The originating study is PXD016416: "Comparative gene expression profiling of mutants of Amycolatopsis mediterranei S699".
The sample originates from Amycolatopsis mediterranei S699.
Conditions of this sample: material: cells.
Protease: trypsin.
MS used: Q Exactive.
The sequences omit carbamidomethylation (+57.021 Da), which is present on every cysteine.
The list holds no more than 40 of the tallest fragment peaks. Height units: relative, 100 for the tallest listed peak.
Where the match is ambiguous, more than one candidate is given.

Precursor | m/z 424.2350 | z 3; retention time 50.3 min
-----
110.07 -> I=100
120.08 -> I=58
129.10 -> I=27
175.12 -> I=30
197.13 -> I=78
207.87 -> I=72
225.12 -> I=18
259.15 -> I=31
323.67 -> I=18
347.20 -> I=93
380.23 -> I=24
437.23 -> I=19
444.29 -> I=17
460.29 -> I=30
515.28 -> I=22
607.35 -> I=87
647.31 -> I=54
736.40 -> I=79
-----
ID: QLGVHEFLTAR
Match confidence: 0.99
Modifications: none
Chemical formula: C57H91N17O16
Theoretical neutral mass: 1269.6830 Da
Intensity explained: 77%
Bond coverage: 7 of 10
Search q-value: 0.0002
From protein: Uncharacterized protein (RAM_16120, A0A9R0NW22)
Residues whose order the peaks leave open: Q1-L2, G3-V4, T9-A10
Identified fragments:
175.12	y1
347.20	y3
460.29	y4
607.35	y5
736.40	y6
437.23	y7²⁺
515.28	y9²⁺
225.12	b2-NH3
380.23	b4-H2O
259.15	b5-H2O²⁺
647.31	b6-NH3
323.67	b6-H2O²⁺
110.07	immonium H
120.08	immonium F